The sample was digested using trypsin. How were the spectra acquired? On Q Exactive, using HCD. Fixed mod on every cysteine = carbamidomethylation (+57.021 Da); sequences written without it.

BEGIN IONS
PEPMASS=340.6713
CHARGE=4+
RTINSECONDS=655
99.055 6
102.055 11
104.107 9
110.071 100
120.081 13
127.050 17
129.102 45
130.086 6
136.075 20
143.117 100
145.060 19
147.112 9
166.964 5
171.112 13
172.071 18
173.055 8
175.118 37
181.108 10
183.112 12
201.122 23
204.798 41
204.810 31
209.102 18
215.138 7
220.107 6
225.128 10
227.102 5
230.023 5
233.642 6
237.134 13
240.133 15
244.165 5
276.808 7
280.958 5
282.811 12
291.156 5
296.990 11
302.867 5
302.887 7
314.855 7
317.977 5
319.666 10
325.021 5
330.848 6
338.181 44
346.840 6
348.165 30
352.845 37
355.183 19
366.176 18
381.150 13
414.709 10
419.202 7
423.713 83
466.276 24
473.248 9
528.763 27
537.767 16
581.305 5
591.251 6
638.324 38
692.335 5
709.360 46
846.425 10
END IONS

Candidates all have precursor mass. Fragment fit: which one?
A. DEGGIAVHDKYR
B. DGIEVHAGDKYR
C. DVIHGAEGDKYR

B, which is DGIEVHAGDKYR. Matched b and y ions: 6 for A, 16 for B and 8 for C.

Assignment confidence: high
Assigned peaks: 110.07 is immonium H, 143.12 is GI-28 internal, 423.71 is y7^2, 709.36 is y6, 338.18 is y2, 638.32 is y5, 175.12 is y1, 348.17 is EVH-18 internal, 528.76 is y9-18^2, 466.28 is y3, 136.08 is immonium Y, 355.18 is y6^2, 145.06 is a2, 366.18 is EVH internal, 209.10 is HA internal, 537.77 is y9^2, 381.15 is HAGD internal, 237.13 is VH internal, 171.11 is GI internal, 282.81 is y7^3, 102.06 is immonium E, 414.71 is y7-18^2, 181.11 is HA-28 internal, 846.43 is y7, 225.13 is y3-17^2, 319.67 is y5^2, 473.25 is y8^2, 173.06 is b2, 233.64 is y3^2, 291.16 is y4^2, 692.34 is y6-17, 581.31 is y4